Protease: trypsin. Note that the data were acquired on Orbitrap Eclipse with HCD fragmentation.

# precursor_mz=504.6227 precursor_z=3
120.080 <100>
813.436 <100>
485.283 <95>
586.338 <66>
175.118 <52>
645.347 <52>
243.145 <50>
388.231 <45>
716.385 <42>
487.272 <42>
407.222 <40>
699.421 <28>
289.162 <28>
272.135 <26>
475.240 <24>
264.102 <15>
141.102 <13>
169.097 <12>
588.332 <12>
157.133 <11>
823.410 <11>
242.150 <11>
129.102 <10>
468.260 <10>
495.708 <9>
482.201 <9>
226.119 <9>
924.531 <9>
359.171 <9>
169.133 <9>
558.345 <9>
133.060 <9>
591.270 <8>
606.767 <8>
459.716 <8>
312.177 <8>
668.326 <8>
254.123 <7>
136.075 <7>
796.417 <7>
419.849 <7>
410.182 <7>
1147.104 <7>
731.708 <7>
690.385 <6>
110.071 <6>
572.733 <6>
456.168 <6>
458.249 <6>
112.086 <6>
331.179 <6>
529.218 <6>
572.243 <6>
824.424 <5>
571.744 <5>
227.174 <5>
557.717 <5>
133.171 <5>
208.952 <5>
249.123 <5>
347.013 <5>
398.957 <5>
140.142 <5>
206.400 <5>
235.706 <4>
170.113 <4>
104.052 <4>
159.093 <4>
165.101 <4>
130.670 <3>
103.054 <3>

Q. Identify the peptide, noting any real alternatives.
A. KGGMIVLPAGIYHR (99%)

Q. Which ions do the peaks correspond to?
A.
- 104.052: M immonium
- 110.071: H immonium
- 112.086: R-NH3 immonium
- 136.075: Y immonium
- 169.097: b2-NH3
- 175.118: y1
- 226.119: b3-NH3
- 242.150: AGI internal
- 243.145: b3
- 312.177: y2
- 407.222: y7²⁺
- 475.240: y3
- 487.272: b5
- 558.345: a6
- 586.338: b6
- 645.347: y5
- 699.421: b7
- 716.385: y6
- 813.436: y7
- 924.531: b10

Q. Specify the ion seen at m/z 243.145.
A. m/z 243.145: b3, the first 3 residues (KGG), charge 1+.

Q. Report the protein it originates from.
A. Acireductone dioxygenase 2 (ARD2, Q8GXE2), residues 132 to 145 (other genes whose proteins hold it: 6).